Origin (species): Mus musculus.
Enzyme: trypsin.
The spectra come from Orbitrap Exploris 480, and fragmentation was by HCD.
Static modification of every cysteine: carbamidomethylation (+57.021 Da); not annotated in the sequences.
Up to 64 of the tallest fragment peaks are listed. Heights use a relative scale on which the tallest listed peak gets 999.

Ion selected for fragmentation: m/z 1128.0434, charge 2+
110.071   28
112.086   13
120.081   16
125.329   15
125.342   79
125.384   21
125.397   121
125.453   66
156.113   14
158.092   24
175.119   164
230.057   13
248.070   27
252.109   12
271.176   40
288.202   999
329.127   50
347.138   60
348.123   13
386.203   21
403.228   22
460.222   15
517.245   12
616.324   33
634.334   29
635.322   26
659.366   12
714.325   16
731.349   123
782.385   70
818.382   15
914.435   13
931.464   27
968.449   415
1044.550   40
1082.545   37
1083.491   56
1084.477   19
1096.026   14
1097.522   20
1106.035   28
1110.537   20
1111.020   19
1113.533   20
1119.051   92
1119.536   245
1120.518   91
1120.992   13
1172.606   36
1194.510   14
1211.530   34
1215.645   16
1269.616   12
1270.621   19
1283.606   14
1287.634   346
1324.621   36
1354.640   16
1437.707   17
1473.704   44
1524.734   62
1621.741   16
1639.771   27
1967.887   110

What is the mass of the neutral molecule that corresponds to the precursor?
2254.072 Da, i.e. (m/z − 1.00728) × 2.

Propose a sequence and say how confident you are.
CSVIRDSLLQDGEFTMDLR (0.99)

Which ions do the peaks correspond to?
112.086 immonium R-NH3, 120.081 immonium F, 158.092 y1-NH3, 175.119 y1, 230.057 b2-H2O, 248.070 b2, 271.176 y2-NH3, 288.202 y2, 329.127 b3-H2O, 347.138 b3, 348.123 int. TMD, 386.203 y3-NH3, 403.228 y3, 460.222 b4, 517.245 y4-NH3, 616.324 b5, 635.322 y5, 714.325 b6-NH3, 731.349 b6, 782.385 y6, 818.382 b7, 914.435 b8-NH3, 931.464 b8, 968.449 y8, 1044.550 b9, 1119.536 precursor-NH3^2, 1172.606 b10, 1194.510 y10-NH3, 1211.530 y10, 1269.616 b11-H2O, 1287.634 b11, 1324.621 y11, 1437.707 y12, 1473.704 b13, 1524.734 y13, 1621.741 y14-H2O, 1639.771 y14, 1967.887 b17

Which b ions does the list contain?
b2, b3, b4, b5, b6, b7, b8, b9, b10, b11, b13 and b17.

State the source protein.
Profilin-1 (Pfn1, P62962), residues 71 to 89.

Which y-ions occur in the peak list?
y1, y2, y3, y5, y6, y8, y10, y11, y12, y13 and y14.

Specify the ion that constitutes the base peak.
Peak at m/z 288.202, assigned y2: the last 2 residues (LR), charge 1+.